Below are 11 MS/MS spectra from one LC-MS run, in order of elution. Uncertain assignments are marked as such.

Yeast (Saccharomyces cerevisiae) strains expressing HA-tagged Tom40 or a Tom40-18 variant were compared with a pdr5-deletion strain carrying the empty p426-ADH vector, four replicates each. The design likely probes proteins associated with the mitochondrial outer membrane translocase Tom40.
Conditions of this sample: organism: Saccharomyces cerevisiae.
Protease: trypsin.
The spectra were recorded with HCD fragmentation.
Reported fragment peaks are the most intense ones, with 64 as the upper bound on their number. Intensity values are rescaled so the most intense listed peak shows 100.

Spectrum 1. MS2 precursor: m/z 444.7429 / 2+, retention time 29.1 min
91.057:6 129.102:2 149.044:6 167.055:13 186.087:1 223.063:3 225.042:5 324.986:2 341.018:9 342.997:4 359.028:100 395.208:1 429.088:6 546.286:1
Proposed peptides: {"VDKAEAQK": "90%"}
Modifications: none | Calculated monoisotopic mass: 887.4712 Da | Share of listed intensity explained: 3%
Peaks accounted for:
91.057 6 n/a
129.102 2 y1-H2O
149.044 6 n/a
167.055 13 n/a
186.087 1 n/a
223.063 3 n/a
225.042 5 n/a
324.986 2 n/a
341.018 9 n/a
342.997 4 n/a
359.028 100 n/a
395.208 1 y7++
429.088 6 n/a
546.286 1 y5

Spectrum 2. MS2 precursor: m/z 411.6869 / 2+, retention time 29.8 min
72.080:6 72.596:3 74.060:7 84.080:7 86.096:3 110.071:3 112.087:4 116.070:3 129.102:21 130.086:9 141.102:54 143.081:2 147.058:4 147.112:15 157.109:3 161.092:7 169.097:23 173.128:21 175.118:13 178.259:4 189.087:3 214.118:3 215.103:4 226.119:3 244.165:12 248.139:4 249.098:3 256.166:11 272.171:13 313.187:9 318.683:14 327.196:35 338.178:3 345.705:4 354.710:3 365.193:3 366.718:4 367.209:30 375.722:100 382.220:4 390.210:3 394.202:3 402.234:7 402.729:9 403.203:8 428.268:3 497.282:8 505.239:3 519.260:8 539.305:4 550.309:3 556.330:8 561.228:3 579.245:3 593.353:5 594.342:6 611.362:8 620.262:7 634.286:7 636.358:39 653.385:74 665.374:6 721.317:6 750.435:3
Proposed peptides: {"TSDTC[+71.0371]PK": "90%"}
Peaks accounted for:
72.080 6 n/a
72.596 3 n/a
74.060 7 a1
84.080 7 imm K-NH3
86.096 3 n/a
110.071 3 n/a
112.087 4 n/a
116.070 3 n/a
129.102 21 y1-H2O
130.086 9 y1-NH3
141.102 54 n/a
143.081 2 n/a
147.058 4 n/a
147.112 15 y1
157.109 3 n/a
161.092 7 a2
169.097 23 n/a
173.128 21 n/a
175.118 13 n/a
178.259 4 n/a
189.087 3 b2
214.118 3 n/a
215.103 4 n/a
226.119 3 n/a
244.165 12 y2
248.139 4 n/a
249.098 3 n/a
256.166 11 n/a
272.171 13 n/a
313.187 9 n/a
318.683 14 n/a
327.196 35 n/a
338.178 3 n/a
345.705 4 n/a
354.710 3 n/a
365.193 3 n/a
366.718 4 n/a
367.209 30 n/a
375.722 100 n/a
382.220 4 n/a
390.210 3 n/a
394.202 3 n/a
402.234 7 n/a
402.729 9 n/a
403.203 8 n/a
428.268 3 n/a
497.282 8 n/a
505.239 3 n/a
519.260 8 y4
539.305 4 n/a
550.309 3 n/a
556.330 8 n/a
561.228 3 n/a
579.245 3 n/a
593.353 5 n/a
594.342 6 n/a
611.362 8 n/a
620.262 7 n/a
634.286 7 y5
636.358 39 n/a
653.385 74 n/a
665.374 6 n/a
721.317 6 y6
750.435 3 n/a

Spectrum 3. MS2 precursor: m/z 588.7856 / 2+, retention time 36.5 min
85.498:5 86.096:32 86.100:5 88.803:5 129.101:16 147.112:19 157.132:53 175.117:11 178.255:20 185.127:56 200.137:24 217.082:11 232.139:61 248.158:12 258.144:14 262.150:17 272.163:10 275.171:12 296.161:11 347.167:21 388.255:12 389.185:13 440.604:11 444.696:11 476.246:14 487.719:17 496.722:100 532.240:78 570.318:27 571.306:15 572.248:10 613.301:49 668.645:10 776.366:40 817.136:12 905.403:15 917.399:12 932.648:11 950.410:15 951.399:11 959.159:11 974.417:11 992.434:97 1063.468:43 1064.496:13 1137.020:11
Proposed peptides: {"IASEYHNNTK": "99%"}
Modifications: none | Calculated monoisotopic mass: 1175.5571 Da | Share of listed intensity explained: 63%
Peaks accounted for:
85.498 5 n/a
86.096 32 imm L/I
86.100 5 n/a
88.803 5 n/a
129.101 16 y1-H2O
147.112 19 y1
157.132 53 a2
175.117 11 n/a
178.255 20 n/a
185.127 56 b2
200.137 24 n/a
217.082 11 int. SE
232.139 61 n/a
248.158 12 y2
258.144 14 n/a
262.150 17 n/a
272.163 10 b3
275.171 12 n/a
296.161 11 n/a
347.167 21 n/a
388.255 12 n/a
389.185 13 n/a
440.604 11 n/a
444.696 11 y7-NH3++
476.246 14 y4
487.719 17 y8-H2O++
496.722 100 y8++
532.240 78 y9++
570.318 27 n/a
571.306 15 n/a
572.248 10 n/a
613.301 49 y5
668.645 10 n/a
776.366 40 y6
817.136 12 n/a
905.403 15 y7
917.399 12 n/a
932.648 11 n/a
950.410 15 n/a
951.399 11 n/a
959.159 11 n/a
974.417 11 y8-H2O
992.434 97 y8
1063.468 43 y9
1064.496 13 n/a
1137.020 11 n/a

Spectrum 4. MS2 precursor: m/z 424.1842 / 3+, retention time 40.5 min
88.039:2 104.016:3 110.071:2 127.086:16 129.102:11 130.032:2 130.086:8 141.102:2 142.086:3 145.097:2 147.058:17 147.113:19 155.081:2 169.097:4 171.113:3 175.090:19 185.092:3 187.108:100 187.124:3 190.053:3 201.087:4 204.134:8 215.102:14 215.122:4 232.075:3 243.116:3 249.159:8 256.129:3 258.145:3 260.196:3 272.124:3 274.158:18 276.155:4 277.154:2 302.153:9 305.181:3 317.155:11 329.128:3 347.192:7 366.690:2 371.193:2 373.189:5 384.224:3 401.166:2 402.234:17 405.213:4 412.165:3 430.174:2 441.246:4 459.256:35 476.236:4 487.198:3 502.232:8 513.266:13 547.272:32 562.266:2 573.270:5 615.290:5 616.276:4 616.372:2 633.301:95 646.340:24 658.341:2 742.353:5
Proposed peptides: {"(ac)-M(ox)DTSHEIHDK": "60%", "none of these": "40%"}
Peaks accounted for:
88.039 2 imm D
104.016 3 n/a
110.071 2 imm H
127.086 16 n/a
129.102 11 y1-H2O
130.032 2 n/a
130.086 8 y1-NH3
141.102 2 n/a
142.086 3 n/a
145.097 2 n/a
147.058 17 n/a
147.113 19 y1
155.081 2 n/a
169.097 4 n/a
171.113 3 n/a
175.090 19 n/a
185.092 3 n/a
187.108 100 n/a
187.124 3 n/a
190.053 3 b1
201.087 4 n/a
204.134 8 n/a
215.102 14 n/a
215.122 4 n/a
232.075 3 n/a
243.116 3 n/a
249.159 8 n/a
256.129 3 n/a
258.145 3 n/a
260.196 3 n/a
272.124 3 n/a
274.158 18 n/a
276.155 4 n/a
277.154 2 n/a
302.153 9 n/a
305.181 3 n/a
317.155 11 n/a
329.128 3 n/a
347.192 7 n/a
366.690 2 n/a
371.193 2 n/a
373.189 5 n/a
384.224 3 n/a
401.166 2 n/a
402.234 17 n/a
405.213 4 n/a
412.165 3 n/a
430.174 2 n/a
441.246 4 n/a
459.256 35 n/a
476.236 4 n/a
487.198 3 n/a
502.232 8 n/a
513.266 13 n/a
547.272 32 n/a
562.266 2 n/a
573.270 5 n/a
615.290 5 n/a
616.276 4 n/a
616.372 2 n/a
633.301 95 n/a
646.340 24 n/a
658.341 2 n/a
742.353 5 n/a

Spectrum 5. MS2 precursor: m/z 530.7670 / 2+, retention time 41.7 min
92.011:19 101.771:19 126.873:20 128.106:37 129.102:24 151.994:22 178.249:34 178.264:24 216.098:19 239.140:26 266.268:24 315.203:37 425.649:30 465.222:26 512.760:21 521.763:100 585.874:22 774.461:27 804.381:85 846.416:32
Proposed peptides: {"KQLEEEER": "60%", "none of these": "40%"}
Peaks accounted for:
92.011 19 n/a
101.771 19 n/a
126.873 20 n/a
128.106 37 n/a
129.102 24 n/a
151.994 22 n/a
178.249 34 n/a
178.264 24 n/a
216.098 19 n/a
239.140 26 n/a
266.268 24 n/a
315.203 37 n/a
425.649 30 n/a
465.222 26 n/a
512.760 21 n/a
521.763 100 p-H2O++
585.874 22 n/a
774.461 27 n/a
804.381 85 y6
846.416 32 n/a

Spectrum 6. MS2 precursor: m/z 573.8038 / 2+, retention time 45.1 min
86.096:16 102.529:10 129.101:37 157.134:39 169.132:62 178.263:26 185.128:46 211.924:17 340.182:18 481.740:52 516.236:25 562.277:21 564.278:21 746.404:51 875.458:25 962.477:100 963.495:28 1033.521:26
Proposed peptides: {"LASEAIDDGKK": "99%"}
Modifications: none | Calculated monoisotopic mass: 1145.5928 Da | Share of listed intensity explained: 67%
Peaks accounted for:
86.096 16 imm L/I
102.529 10 n/a
129.101 37 y1-H2O
157.134 39 a2
169.132 62 n/a
178.263 26 n/a
185.128 46 b2
211.924 17 n/a
340.182 18 n/a
481.740 52 y9++
516.236 25 n/a
562.277 21 y5
564.278 21 n/a
746.404 51 y7
875.458 25 y8
962.477 100 y9
963.495 28 n/a
1033.521 26 y10

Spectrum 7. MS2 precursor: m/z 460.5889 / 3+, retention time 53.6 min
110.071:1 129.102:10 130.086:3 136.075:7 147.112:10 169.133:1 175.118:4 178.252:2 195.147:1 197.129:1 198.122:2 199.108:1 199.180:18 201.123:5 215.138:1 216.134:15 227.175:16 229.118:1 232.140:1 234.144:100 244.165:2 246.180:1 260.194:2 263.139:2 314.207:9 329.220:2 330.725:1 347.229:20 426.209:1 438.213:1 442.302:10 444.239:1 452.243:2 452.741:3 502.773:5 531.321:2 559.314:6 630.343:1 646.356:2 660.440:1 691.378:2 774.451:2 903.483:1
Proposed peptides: {"YVITEKDKIDR": "90%"}
Modifications: none | Calculated monoisotopic mass: 1378.7456 Da | Share of listed intensity explained: 12%
Peaks accounted for:
110.071 1 n/a
129.102 10 n/a
130.086 3 n/a
136.075 7 imm Y
147.112 10 n/a
169.133 1 n/a
175.118 4 y1
178.252 2 n/a
195.147 1 n/a
197.129 1 n/a
198.122 2 n/a
199.108 1 n/a
199.180 18 n/a
201.123 5 n/a
215.138 1 n/a
216.134 15 n/a
227.175 16 n/a
229.118 1 n/a
232.140 1 n/a
234.144 100 n/a
244.165 2 n/a
246.180 1 n/a
260.194 2 n/a
263.139 2 b2
314.207 9 n/a
329.220 2 n/a
330.725 1 n/a
347.229 20 n/a
426.209 1 n/a
438.213 1 n/a
442.302 10 n/a
444.239 1 n/a
452.243 2 y7++
452.741 3 n/a
502.773 5 y8++
531.321 2 y4
559.314 6 y9++
630.343 1 n/a
646.356 2 y5
660.440 1 n/a
691.378 2 n/a
774.451 2 y6
903.483 1 y7

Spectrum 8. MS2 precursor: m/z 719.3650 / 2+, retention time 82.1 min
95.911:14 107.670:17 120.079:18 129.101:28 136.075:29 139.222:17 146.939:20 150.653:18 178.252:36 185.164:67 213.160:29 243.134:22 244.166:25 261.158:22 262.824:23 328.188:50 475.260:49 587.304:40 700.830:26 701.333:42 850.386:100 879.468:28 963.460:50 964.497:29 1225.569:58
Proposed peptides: {"VLDFISNSEATGGK": "90%"}
Modifications: none | Calculated monoisotopic mass: 1436.7147 Da | Share of listed intensity explained: 55%
Peaks accounted for:
95.911 14 n/a
107.670 17 n/a
120.079 18 imm F
129.101 28 y1-H2O
136.075 29 n/a
139.222 17 n/a
146.939 20 n/a
150.653 18 n/a
178.252 36 n/a
185.164 67 a2
213.160 29 b2
243.134 22 n/a
244.166 25 n/a
261.158 22 y3
262.824 23 n/a
328.188 50 b3
475.260 49 b4
587.304 40 n/a
700.830 26 n/a
701.333 42 n/a
850.386 100 y9
879.468 28 n/a
963.460 50 y10
964.497 29 n/a
1225.569 58 y12

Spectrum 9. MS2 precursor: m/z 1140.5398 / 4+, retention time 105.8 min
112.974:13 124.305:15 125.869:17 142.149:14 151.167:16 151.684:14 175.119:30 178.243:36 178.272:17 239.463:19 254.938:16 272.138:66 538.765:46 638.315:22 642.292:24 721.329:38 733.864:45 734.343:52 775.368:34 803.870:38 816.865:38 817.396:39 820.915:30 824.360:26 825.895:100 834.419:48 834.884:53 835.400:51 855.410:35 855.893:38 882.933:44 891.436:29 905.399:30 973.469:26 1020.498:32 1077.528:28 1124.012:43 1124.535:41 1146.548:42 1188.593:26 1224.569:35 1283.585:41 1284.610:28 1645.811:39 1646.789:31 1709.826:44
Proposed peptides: {"RDPQSHLNQFQDTTIYWDYLTLNPESIHQITYM(ox)FGDR": "90%"}
Modifications: oxidation on M33 | Calculated monoisotopic mass: 4558.1288 Da | Share of listed intensity explained: 47%
Peaks accounted for:
112.974 13 n/a
124.305 15 n/a
125.869 17 n/a
142.149 14 n/a
151.167 16 n/a
151.684 14 n/a
175.119 30 y1
178.243 36 n/a
178.272 17 n/a
239.463 19 n/a
254.938 16 n/a
272.138 66 b2
538.765 46 b9++
638.315 22 n/a
642.292 24 y10++
721.329 38 b6
733.864 45 n/a
734.343 52 n/a
775.368 34 b13-H2O++
803.870 38 n/a
816.865 38 n/a
817.396 39 b7-NH3
820.915 30 n/a
824.360 26 n/a
825.895 100 b14-H2O++
834.419 48 b7
834.884 53 b14++
835.400 51 n/a
855.410 35 y14++
855.893 38 n/a
882.933 44 b15-NH3++
891.436 29 b15++
905.399 30 y7
973.469 26 n/a
1020.498 32 n/a
1077.528 28 n/a
1124.012 43 n/a
1124.535 41 p-CH4SO++++
1146.548 42 n/a
1188.593 26 n/a
1224.569 35 n/a
1283.585 41 y10
1284.610 28 n/a
1645.811 39 n/a
1646.789 31 n/a
1709.826 44 y14

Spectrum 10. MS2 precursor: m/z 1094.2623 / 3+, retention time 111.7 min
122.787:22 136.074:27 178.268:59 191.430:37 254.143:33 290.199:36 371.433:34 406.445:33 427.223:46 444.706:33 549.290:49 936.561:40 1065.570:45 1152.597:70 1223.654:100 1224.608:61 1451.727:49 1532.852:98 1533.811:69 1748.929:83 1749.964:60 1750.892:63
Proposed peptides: {"SKGYPIQFLTIGAGVPSLEVASEYIETLGLK": "60%", "none of these": "40%"}
Peaks accounted for:
122.787 22 n/a
136.074 27 imm Y
178.268 59 n/a
191.430 37 n/a
254.143 33 n/a
290.199 36 n/a
371.433 34 n/a
406.445 33 n/a
427.223 46 n/a
444.706 33 n/a
549.290 49 n/a
936.561 40 n/a
1065.570 45 y9
1152.597 70 y10
1223.654 100 y11
1224.608 61 n/a
1451.727 49 n/a
1532.852 98 b15
1533.811 69 n/a
1748.929 83 y16
1749.964 60 n/a
1750.892 63 n/a

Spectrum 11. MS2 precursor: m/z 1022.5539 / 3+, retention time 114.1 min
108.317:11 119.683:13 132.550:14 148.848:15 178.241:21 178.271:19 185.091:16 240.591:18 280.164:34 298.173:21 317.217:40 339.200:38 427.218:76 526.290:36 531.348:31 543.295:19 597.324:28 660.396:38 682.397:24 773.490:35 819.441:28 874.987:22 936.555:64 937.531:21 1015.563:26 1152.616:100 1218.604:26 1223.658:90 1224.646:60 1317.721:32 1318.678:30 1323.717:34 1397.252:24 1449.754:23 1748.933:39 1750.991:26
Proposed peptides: {"GYPIQFLTIGAGVPSLEVASEYIETLGLK": "90%"}
Modifications: none | Calculated monoisotopic mass: 3064.6373 Da | Share of listed intensity explained: 62%
Peaks accounted for:
108.317 11 n/a
119.683 13 n/a
132.550 14 n/a
148.848 15 n/a
178.241 21 n/a
178.271 19 n/a
185.091 16 int. PS
240.591 18 n/a
280.164 34 n/a
298.173 21 n/a
317.217 40 y3
339.200 38 int. PIQ
427.218 76 int. PSLE
526.290 36 int. PSLEV
531.348 31 y5
543.295 19 n/a
597.324 28 int. PSLEVA
660.396 38 y6
682.397 24 n/a
773.490 35 y7
819.441 28 b7
874.987 22 y16++
936.555 64 y8
937.531 21 n/a
1015.563 26 b9-H2O
1152.616 100 y10
1218.604 26 n/a
1223.658 90 y11
1224.646 60 n/a
1317.721 32 b13
1318.678 30 n/a
1323.717 34 n/a
1397.252 24 n/a
1449.754 23 n/a
1748.933 39 y16
1750.991 26 n/a